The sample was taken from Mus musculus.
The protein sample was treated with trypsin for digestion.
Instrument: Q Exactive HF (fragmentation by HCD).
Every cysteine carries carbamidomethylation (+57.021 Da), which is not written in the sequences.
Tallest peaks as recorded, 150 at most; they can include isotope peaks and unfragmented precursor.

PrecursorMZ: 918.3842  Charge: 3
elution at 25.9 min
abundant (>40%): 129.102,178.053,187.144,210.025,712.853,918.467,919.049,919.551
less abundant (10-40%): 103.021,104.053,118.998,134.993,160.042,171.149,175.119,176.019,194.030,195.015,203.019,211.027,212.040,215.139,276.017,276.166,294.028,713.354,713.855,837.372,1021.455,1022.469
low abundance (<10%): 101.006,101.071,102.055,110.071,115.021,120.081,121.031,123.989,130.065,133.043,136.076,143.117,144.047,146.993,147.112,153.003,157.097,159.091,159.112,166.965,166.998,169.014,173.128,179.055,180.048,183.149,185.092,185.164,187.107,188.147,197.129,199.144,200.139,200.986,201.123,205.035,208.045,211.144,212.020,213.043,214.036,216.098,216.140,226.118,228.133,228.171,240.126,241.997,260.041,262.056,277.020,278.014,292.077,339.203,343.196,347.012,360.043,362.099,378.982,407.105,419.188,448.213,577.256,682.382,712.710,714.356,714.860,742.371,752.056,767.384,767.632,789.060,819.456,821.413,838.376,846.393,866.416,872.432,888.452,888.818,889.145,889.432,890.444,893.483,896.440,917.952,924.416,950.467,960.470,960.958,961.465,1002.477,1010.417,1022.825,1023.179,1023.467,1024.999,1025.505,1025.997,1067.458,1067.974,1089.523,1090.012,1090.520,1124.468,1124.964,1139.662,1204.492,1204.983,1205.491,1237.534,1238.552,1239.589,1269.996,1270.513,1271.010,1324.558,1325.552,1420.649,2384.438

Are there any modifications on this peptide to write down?
No, none.

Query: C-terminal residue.
The residue is arginine (R).

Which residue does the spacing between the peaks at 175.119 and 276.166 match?
For a gap of 101.047, the match is threonine (T), with residue mass 101.048.

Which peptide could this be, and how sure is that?
  TLMCDIEDYCKSSEPSPYEGDTR, secure, 99%

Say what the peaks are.
175.12 -> y1, 276.17 -> y2, 448.21 -> y4, 577.26 -> y5, 837.37 -> y7, 419.19 -> y7^2, 924.42 -> y8, 1021.46 -> y9, 1237.53 -> y11, 1324.56 -> y12, 1010.42 -> y17^2, 1124.47 -> y19^2, 1204.49 -> y20^2, 1270.00 -> y21^2, 215.14 -> b2, 216.10 -> y4-NH3^2, 197.13 -> b2-H2O, 187.14 -> a2, 407.11 -> internal MCD, 102.06 -> immonium E, 104.05 -> immonium M, 133.04 -> immonium C(cam), 136.08 -> immonium Y, 188.15 -> a2 iso1, 216.14 -> b2 iso1, 838.38 -> y7 iso1, 1124.96 -> y19^2 iso1, 1204.98 -> y20^2 iso1, 1205.49 -> y20^2 iso2, 1325.55 -> y12 iso1

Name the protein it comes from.
Tudor domain-containing protein 6 (Tdrd6, P61407), residues 803 to 825.

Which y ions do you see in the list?
y1, y2, y4, y5, y7, y8, y9, y11, y12, y17, y19, y20 and y21.